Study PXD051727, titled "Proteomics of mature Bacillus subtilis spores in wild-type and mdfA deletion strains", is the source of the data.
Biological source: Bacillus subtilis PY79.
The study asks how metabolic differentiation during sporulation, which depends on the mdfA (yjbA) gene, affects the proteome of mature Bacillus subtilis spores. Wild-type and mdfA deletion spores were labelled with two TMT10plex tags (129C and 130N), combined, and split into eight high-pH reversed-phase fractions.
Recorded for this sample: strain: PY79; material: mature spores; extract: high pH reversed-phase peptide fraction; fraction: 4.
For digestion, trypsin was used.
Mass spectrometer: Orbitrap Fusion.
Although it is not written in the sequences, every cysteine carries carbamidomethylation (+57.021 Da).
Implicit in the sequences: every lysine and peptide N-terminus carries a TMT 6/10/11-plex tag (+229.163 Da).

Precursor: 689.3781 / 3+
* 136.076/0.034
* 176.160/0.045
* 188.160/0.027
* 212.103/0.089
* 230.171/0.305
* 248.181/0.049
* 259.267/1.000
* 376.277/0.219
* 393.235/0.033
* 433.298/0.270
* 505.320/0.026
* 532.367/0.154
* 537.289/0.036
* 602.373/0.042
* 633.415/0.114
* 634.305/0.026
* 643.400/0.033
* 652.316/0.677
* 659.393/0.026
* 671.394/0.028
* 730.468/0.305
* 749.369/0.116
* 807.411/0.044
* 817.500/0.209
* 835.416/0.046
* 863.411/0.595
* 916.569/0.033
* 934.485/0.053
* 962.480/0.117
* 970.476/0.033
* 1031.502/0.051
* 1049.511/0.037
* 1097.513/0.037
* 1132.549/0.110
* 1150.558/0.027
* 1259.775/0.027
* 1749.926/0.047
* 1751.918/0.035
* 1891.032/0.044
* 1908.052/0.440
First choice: YGSDPNVSTVSPTVGK - 0.99
Calculated monoisotopic mass: 2065.1097 Da
Error: +1.3 ppm
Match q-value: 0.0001
From protein: Protein translocase subunit SecDF (secDF, O32047)
Location: 549-564
Organism: Bacillus subtilis
Order taken from the database: G2-S3
Annotated peaks:
* 136.076/0.034 immonium Y
* 176.160/0.045 ?
* 188.160/0.027 ?
* 212.103/0.089 int(PN)
* 230.171/0.305 tag ion
* 248.181/0.049 ?
* 259.267/1.000 ?
* 376.277/0.219 y_1
* 393.235/0.033 b_1
* 433.298/0.270 y_2
* 505.320/0.026 ?
* 532.367/0.154 y_3
* 537.289/0.036 b_3
* 602.373/0.042 ?
* 633.415/0.114 y_4
* 634.305/0.026 b_4-H2O
* 643.400/0.033 ?
* 652.316/0.677 b_4
* 659.393/0.026 ?
* 671.394/0.028 ?
* 730.468/0.305 y_5
* 749.369/0.116 b_5
* 807.411/0.044 ?
* 817.500/0.209 y_6
* 835.416/0.046 a_6
* 863.411/0.595 b_6
* 916.569/0.033 y_7
* 934.485/0.053 a_7
* 962.480/0.117 b_7
* 970.476/0.033 ?
* 1031.502/0.051 b_8-H2O
* 1049.511/0.037 b_8
* 1097.513/0.037 ?
* 1132.549/0.110 b_9-H2O
* 1150.558/0.027 b_9
* 1259.775/0.027 ?
* 1749.926/0.047 ?
* 1751.918/0.035 ?
* 1891.032/0.044 ?
* 1908.052/0.440 ?